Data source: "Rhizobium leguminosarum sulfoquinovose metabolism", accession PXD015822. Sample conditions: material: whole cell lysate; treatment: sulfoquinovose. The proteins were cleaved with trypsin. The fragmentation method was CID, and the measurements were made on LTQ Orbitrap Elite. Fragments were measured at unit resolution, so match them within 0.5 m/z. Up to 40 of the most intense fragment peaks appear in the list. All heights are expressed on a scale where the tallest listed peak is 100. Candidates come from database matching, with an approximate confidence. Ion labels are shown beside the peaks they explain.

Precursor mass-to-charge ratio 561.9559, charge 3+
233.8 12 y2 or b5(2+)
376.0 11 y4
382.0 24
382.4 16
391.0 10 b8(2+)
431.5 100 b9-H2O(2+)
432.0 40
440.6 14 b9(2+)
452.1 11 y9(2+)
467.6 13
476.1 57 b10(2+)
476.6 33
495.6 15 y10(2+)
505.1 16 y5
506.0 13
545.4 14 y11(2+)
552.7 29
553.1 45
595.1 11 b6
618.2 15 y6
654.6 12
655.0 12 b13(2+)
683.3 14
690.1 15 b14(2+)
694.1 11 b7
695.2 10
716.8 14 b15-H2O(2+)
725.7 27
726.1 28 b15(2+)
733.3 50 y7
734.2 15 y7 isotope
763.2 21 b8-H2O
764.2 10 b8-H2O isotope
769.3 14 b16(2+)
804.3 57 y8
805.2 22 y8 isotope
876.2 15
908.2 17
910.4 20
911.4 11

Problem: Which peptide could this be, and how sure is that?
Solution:
1. HAGLSEVSVADIEAASK, 99%